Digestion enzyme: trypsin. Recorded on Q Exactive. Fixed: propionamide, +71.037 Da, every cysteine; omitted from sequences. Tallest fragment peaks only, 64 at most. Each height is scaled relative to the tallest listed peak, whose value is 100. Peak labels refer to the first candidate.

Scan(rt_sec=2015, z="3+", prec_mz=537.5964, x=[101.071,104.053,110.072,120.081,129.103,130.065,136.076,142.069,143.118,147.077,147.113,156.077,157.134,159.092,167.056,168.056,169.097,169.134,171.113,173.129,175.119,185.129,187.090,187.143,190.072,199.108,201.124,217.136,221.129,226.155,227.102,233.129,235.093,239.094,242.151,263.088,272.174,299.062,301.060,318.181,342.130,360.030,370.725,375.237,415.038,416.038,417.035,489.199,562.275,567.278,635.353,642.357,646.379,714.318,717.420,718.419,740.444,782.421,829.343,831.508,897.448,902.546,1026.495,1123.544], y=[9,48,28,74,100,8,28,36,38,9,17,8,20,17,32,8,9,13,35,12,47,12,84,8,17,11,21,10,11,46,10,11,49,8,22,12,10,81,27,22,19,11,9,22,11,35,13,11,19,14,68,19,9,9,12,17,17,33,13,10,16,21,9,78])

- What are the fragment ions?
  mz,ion
175.119,y1
375.237,y3
635.353,y5
318.181,y5 2+
782.421,y6
897.448,y7
1026.495,y8
1123.544,y9
562.275,y9 2+
263.088,b2
342.130,b3-H2O
567.278,b5-H2O
235.093,a2
489.199,int(PEDF)
104.053,imm M
120.081,imm F
136.076,imm Y

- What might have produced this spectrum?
  1. MMPKPEDFPYTVR: 0.99

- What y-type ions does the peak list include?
  y1, y3, y5, y6, y7, y8 and y9.

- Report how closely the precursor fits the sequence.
  Error +2.5 ppm vs. calculated m/z 537.5950.

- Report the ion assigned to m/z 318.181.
  m/z 318.181 represents y5 2+, namely the last 5 residues (PYTVR), charge 2+.